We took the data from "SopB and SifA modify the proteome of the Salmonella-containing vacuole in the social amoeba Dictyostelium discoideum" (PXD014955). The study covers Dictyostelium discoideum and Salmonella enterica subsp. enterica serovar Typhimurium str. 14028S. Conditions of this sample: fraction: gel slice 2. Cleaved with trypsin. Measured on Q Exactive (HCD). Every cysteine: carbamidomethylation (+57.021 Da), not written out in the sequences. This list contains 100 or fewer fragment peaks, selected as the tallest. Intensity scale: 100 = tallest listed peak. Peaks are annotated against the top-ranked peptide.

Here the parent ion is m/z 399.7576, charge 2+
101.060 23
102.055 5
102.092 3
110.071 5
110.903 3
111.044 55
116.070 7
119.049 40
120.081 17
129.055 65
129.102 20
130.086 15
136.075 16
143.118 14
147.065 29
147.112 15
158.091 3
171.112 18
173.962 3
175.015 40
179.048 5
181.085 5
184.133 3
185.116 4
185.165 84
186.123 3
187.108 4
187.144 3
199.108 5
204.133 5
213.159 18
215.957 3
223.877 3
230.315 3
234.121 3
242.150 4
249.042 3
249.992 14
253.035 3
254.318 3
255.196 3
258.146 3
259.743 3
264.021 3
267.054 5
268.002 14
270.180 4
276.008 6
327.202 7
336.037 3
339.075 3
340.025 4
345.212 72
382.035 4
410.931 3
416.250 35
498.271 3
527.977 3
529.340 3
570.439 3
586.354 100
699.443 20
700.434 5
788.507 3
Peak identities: y1 (147.112); y3 (345.212); y4 (416.250); y6 (586.354); y7 (699.443); b2 (213.159); b3 (270.180); y1-18 (129.102); y1-17 (130.086); y3-18 (327.202); a2 (185.165); LG-28 internal (143.118); LG internal (171.112); PT internal (199.108); GIA internal (242.150)
Best hit: VLGIAPTK, probability 99%
PTMs: none
Monoisotopic mass: 797.5011 Da
Error: -0.6 ppm
Bonds covered: 6 of 7
Stretches of unproven order: P6-T7